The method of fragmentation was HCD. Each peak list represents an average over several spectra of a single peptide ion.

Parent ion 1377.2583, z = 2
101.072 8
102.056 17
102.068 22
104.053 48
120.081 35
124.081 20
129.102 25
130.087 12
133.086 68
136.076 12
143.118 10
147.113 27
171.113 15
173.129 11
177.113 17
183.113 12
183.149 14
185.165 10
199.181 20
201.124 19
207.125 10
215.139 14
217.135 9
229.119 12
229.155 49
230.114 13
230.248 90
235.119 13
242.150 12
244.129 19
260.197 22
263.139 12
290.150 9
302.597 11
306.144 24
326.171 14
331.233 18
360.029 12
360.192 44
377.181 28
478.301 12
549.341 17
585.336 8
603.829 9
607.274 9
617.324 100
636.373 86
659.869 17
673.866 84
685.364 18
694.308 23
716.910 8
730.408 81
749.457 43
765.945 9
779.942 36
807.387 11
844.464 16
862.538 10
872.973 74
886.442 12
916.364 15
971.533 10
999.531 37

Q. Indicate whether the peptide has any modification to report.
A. Yes, it bears oxidation on M16.

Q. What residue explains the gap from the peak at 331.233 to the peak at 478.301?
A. Gap of 147.068 observed, consistent with residue mass 147.068 for phenylalanine (F).

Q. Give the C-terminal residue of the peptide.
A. K = lysine.

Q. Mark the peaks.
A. 147.113 -> y1 +K, 260.197 -> y2 +L, 331.233 -> y3 +A, 478.301 -> y4 +F, 549.341 -> y5 +A, 636.373 -> y6 +S, 749.457 -> y7 +I, 862.538 -> y8 +L, 886.442 -> b7, 999.531 -> b8 +L, 730.408 -> b12++, 779.942 -> b13++ +V, 844.464 -> b14++ +E, 872.973 -> b15++ +G, 129.102 -> y1-H2O, 130.087 -> y1-NH3, 971.533 -> a8, 290.150 -> internal AFA, 306.144 -> internal SAF, 377.181 -> internal SAFA, 101.072 -> Imm-Q, 102.056 -> Imm-E, 104.053 -> Imm-M, 120.081 -> Imm-F

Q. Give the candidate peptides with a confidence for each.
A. DRLLMEQLPHLLVEGM[+15.9949]LISAFALK
Probability: 99%
Lower-ranked matches: none